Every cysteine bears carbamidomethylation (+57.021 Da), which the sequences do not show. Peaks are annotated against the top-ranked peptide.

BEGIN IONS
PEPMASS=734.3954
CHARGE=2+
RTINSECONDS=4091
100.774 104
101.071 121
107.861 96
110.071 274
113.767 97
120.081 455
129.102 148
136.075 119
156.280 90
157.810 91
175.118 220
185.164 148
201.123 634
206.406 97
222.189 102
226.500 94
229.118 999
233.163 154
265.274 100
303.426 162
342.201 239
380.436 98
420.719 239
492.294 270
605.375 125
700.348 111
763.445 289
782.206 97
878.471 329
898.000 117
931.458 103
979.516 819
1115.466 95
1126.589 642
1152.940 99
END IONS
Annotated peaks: 175.118 [y1 +R], 492.294 [y4 +GFL], 605.375 [y5 +I], 763.445 [y7 +SA], 878.471 [y8 +D], 979.516 [y9 +T], 1126.589 [y10 +F], 229.118 [b2 +DL], 342.201 [b3 +L], 201.123 [a2], 120.081 [imm. F]
Candidate: DLLFTDSAIGFLR
ID confidence: 99%
Formula: C68H106N16O20 | Precursor error: -0.5 ppm | Intensity explained: 63% | Cleavages seen: 8 of 12 | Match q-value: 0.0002

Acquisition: Proteins were digested with trypsin. Spectra were acquired on Q Exactive HF-X.